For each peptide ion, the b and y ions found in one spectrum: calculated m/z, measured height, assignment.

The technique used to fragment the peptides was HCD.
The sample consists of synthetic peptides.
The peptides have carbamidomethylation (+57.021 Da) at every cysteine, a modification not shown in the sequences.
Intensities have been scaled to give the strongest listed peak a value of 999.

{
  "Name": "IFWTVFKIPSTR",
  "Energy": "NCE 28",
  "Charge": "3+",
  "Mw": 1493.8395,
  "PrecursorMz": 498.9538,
  "ions": [[175.119, 30, "y(1)+"], [230.629, 80, "y(4)++"], [261.160, 170, "b(2)+"], [276.167, 40, "y(2)+"], [351.219, 20, "y(6)++"], [363.199, 30, "y(3)+"], [424.753, 50, "y(7)++"], [447.239, 10, "b(3)+"], [460.251, 420, "y(4)+"], [474.287, 70, "y(8)++"], [524.811, 230, "y(9)++"], [548.287, 10, "b(4)+"], [573.336, 140, "y(5)+"], [617.851, 999, "y(10)++"], [647.355, 20, "b(5)+"], [691.385, 619, "y(11)++"], [701.430, 90, "y(6)+"], [794.424, 20, "b(6)+"], [848.499, 160, "y(7)+"], [922.519, 30, "b(7)+"], [947.567, 60, "y(8)+"], [1035.603, 20, "b(8)+"], [1048.615, 30, "y(9)+"]]
}

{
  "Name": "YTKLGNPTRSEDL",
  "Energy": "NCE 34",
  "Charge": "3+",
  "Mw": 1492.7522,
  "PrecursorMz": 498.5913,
  "ions": [[132.102, 541, "y(1)+"], [247.129, 208, "y(2)+"], [265.118, 208, "b(2)+"], [339.184, 21, "b(6)++"], [393.213, 104, "b(3)+"], [409.206, 583, "y(7)++"], [506.297, 187, "b(4)+"], [563.319, 333, "b(5)+"], [615.328, 250, "y(11)++"], [619.305, 270, "y(5)+"], [624.323, 21, "b(11)++"], [665.852, 187, "y(12)++"], [677.362, 166, "b(6)+"], [681.836, 208, "b(12)++"], [720.352, 416, "y(6)+"], [817.405, 999, "y(7)+"], [931.448, 42, "y(8)+"], [988.469, 250, "y(9)+"], [1101.553, 187, "y(10)+"]]
}

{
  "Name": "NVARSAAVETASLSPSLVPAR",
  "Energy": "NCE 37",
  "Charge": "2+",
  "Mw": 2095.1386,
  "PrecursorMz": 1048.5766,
  "ions": [[175.119, 999, "y(1)+"], [214.119, 571, "b(2)+"], [285.156, 214, "b(3)+"], [343.209, 785, "y(3)+"], [441.257, 357, "b(4)+"], [442.277, 214, "y(4)+"], [528.289, 71, "b(5)+"], [579.299, 143, "b(12)++"], [670.363, 143, "b(7)+"], [739.446, 357, "y(7)+"], [769.432, 285, "b(8)+"], [826.478, 214, "y(8)+"], [898.474, 428, "b(9)+"], [906.502, 71, "y(18)++"], [939.562, 143, "y(9)+"], [1026.594, 500, "y(10)+"], [1070.559, 71, "b(11)+"], [1097.631, 214, "y(11)+"], [1157.591, 143, "b(12)+"], [1198.679, 428, "y(12)+"], [1270.675, 214, "b(13)+"], [1327.722, 428, "y(13)+"], [1357.707, 285, "b(14)+"], [1426.790, 214, "y(14)+"], [1497.827, 214, "y(15)+"], [1568.864, 214, "y(16)+"], [1655.896, 357, "y(17)+"], [1753.944, 214, "b(18)+"]]
}

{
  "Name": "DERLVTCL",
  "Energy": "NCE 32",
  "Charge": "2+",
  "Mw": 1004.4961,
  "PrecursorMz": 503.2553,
  "ions": [[132.102, 509, "y(1)+"], [245.077, 70, "b(2)+"], [257.635, 20, "b(4)++"], [292.133, 689, "y(2)+"], [307.169, 20, "b(5)++"], [357.693, 100, "b(6)++"], [393.180, 130, "y(3)+"], [401.178, 340, "b(3)+"], [437.708, 20, "b(7)++"], [514.262, 559, "b(4)+"], [613.330, 999, "b(5)+"], [714.378, 779, "b(6)+"], [761.434, 80, "y(6)+"], [874.409, 370, "b(7)+"]]
}

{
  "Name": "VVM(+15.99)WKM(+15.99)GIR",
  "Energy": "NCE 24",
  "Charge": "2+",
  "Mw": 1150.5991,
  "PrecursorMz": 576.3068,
  "ions": [[175.119, 150, "y(1)+"], [199.144, 170, "b(2)+"], [345.224, 60, "y(3)+"], [346.180, 270, "b(3)+"], [477.238, 999, "y(7)++"], [492.260, 120, "y(4)+"], [526.773, 380, "y(8)++"], [532.259, 60, "b(4)+"], [620.355, 170, "y(5)+"], [660.354, 40, "b(5)+"], [806.434, 390, "y(6)+"], [953.470, 290, "y(7)+"], [977.495, 80, "b(8)+"]]
}

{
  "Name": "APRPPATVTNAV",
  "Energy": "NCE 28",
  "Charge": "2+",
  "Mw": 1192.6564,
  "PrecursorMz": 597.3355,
  "ions": [[118.086, 40, "y(1)+"], [189.123, 180, "y(2)+"], [303.166, 90, "y(3)+"], [325.198, 130, "b(3)+"], [346.198, 50, "b(7)++"], [395.732, 120, "b(8)++"], [404.214, 90, "y(4)+"], [422.251, 20, "b(4)+"], [446.256, 260, "b(9)++"], [503.282, 440, "y(5)+"], [519.304, 20, "b(5)+"], [538.796, 999, "b(11)++"], [590.341, 130, "b(6)+"], [691.389, 320, "b(7)+"], [790.457, 799, "b(8)+"], [869.473, 50, "y(9)+"], [891.505, 370, "b(9)+"], [1005.548, 290, "b(10)+"], [1025.574, 10, "y(10)+"], [1076.585, 80, "b(11)+"]]
}

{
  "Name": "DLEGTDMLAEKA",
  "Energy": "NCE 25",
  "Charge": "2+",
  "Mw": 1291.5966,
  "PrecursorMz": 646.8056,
  "ions": [[218.150, 420, "y(2)+"], [229.118, 999, "b(2)+"], [347.193, 190, "y(3)+"], [358.161, 410, "b(3)+"], [415.182, 60, "b(4)+"], [418.230, 380, "y(4)+"], [516.230, 80, "b(5)+"], [531.314, 140, "y(5)+"], [532.750, 190, "y(10)++"], [662.354, 120, "y(6)+"], [777.381, 260, "y(7)+"], [878.429, 240, "y(8)+"], [935.450, 959, "y(9)+"], [1064.493, 579, "y(10)+"]]
}

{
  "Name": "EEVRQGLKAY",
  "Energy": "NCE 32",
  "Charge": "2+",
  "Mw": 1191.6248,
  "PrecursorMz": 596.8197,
  "ions": [[182.081, 310, "y(1)+"], [253.118, 180, "y(2)+"], [259.092, 100, "b(2)+"], [381.213, 100, "y(3)+"], [467.777, 150, "y(8)++"], [470.764, 50, "b(8)++"], [506.283, 999, "b(9)++"], [514.262, 60, "b(4)+"], [532.298, 70, "y(9)++"], [699.342, 170, "b(6)+"], [812.426, 849, "b(7)+"], [835.478, 60, "y(7)+"], [934.547, 60, "y(8)+"], [940.521, 360, "b(8)+"], [1011.558, 50, "b(9)+"]]
}

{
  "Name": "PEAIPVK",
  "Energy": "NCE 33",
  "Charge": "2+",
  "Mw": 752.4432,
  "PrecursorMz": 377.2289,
  "ions": [[147.113, 749, "y(1)+"], [227.103, 280, "b(2)+"], [246.181, 110, "y(2)+"], [298.140, 759, "b(3)+"], [343.234, 999, "y(3)+"], [411.224, 509, "b(4)+"], [456.318, 60, "y(4)+"], [508.277, 160, "b(5)+"], [527.355, 110, "y(5)+"], [656.398, 240, "y(6)+"]]
}

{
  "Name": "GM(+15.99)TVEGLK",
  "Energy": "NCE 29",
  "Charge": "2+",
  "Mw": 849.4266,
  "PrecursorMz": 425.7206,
  "ions": [[147.113, 270, "y(1)+"], [205.064, 240, "b(2)+"], [260.197, 40, "y(2)+"], [273.168, 10, "y(5)++"], [306.112, 50, "b(3)+"], [317.218, 240, "y(3)+"], [397.210, 30, "y(7)++"], [446.261, 340, "y(4)+"], [545.329, 340, "y(5)+"], [646.377, 999, "y(6)+"]]
}

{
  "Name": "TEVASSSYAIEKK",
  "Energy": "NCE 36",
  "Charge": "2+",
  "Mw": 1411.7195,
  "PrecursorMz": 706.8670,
  "ions": [[147.113, 40, "y(1)+"], [231.098, 999, "b(2)+"], [275.208, 120, "y(2)+"], [330.166, 190, "b(3)+"], [401.203, 30, "b(4)+"], [404.250, 120, "y(3)+"], [506.769, 30, "y(9)++"], [517.334, 90, "y(4)+"], [542.288, 20, "y(10)++"], [588.372, 90, "y(5)+"], [591.822, 20, "y(11)++"], [751.435, 60, "y(6)+"], [838.467, 80, "y(7)+"], [925.499, 110, "y(8)+"], [1012.531, 240, "y(9)+"], [1083.568, 260, "y(10)+"], [1182.636, 120, "y(11)+"]]
}

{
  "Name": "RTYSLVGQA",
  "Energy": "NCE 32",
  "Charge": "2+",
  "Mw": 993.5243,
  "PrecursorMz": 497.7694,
  "ions": [[218.114, 40, "y(2)+"], [275.135, 60, "y(3)+"], [360.706, 30, "b(6)++"], [374.203, 10, "y(4)+"], [421.219, 30, "b(3)+"], [508.251, 140, "b(4)+"], [621.336, 999, "b(5)+"], [720.404, 749, "b(6)+"], [777.425, 370, "b(7)+"], [905.484, 40, "b(8)+"]]
}

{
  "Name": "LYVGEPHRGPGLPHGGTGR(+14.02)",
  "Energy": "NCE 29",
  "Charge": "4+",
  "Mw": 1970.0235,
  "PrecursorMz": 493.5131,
  "ions": [[277.155, 190, "b(2)+"], [299.656, 20, "y(6)++"], [348.183, 110, "y(7)++"], [404.225, 20, "y(4)+"], [461.247, 100, "y(5)+"], [470.588, 350, "y(14)+++"], [513.603, 30, "y(15)+++"], [532.610, 509, "y(16)+++"], [565.633, 999, "y(17)+++"], [588.323, 20, "y(12)++"], [598.306, 40, "y(6)+"], [619.987, 220, "y(18)+++"], [656.853, 30, "y(13)++"], [695.358, 60, "y(7)+"], [705.379, 250, "y(14)++"], [798.411, 160, "y(16)++"]]
}